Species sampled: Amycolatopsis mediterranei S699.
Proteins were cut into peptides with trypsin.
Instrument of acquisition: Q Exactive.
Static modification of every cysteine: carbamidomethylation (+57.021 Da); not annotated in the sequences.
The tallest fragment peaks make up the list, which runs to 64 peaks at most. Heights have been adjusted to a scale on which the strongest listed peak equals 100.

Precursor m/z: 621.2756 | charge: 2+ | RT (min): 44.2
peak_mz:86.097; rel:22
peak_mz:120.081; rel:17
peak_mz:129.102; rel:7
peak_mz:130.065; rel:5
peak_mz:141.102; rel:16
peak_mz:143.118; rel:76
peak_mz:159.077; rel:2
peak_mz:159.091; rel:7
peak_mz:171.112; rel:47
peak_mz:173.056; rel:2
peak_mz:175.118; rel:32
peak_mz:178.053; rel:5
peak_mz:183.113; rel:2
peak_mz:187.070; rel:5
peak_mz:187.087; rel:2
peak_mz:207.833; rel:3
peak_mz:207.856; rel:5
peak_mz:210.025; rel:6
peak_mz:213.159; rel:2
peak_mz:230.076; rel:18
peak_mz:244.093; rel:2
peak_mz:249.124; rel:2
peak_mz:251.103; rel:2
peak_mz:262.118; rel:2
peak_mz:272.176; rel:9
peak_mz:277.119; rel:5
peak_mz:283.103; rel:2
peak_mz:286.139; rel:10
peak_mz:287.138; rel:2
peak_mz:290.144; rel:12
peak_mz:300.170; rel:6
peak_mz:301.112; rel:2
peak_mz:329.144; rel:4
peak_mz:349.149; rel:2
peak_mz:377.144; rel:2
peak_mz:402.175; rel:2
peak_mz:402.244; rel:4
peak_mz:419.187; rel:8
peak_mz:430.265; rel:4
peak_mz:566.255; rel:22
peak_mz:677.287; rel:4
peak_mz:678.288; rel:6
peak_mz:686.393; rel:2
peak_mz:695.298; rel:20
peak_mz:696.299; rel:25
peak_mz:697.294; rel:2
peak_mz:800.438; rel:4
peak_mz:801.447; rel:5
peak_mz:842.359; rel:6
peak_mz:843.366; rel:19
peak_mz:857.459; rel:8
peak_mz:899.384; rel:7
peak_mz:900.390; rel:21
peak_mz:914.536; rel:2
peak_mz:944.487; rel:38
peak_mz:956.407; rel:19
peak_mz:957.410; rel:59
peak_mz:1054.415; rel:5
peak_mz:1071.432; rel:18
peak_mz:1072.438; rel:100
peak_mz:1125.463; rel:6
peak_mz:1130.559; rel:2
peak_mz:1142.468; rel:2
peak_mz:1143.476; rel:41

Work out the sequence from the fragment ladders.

The precursor's neutral mass is 1240.537 Da, given m/z 621.2756 and charge 2+.

With water plus a proton (19.018) as the starting point, the y ladder from the C-terminus reads:
y1 175.118: +156.100 = R
y2 290.144: +115.026 = D
y3 419.187: +129.043 = E
y4 566.255: +147.068 = F
y5 695.298: +129.043 = E
y6 842.359: +147.061 = F
y7 899.384: +57.025 = G
y8 956.407: +57.023 = G
y9 1071.432: +115.025 = D
y10 1142.468: +71.036 = A
Subtracting the last y ion from MH+: 99.08 = V

b ladder, starting at 1.007 for a proton, read from the N-terminus:
b2 171.112: +170.105 = a gap consistent with A + V, or G + L/I
b3 286.139: +115.027 = D

It matches VADGGFEFEDR, which is 1240.536 Da by calculation.

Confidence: confident, 99%
Labelled peaks:
a2: 143.118
b2: 171.112
y1: 175.118
y4: 566.255
y5: 695.298
y8: 956.407
int(DGG): 230.076
y9: 1071.432
immonium F: 120.081
y2: 290.144
b3: 286.139
y3: 419.187
y7: 899.384
y6: 842.359
y9-NH3: 1054.415
y5-H2O: 677.287
y10: 1142.468
int(ADGG): 301.112
int(ADG): 244.093
int(GGF): 262.118
int(DGGF): 377.144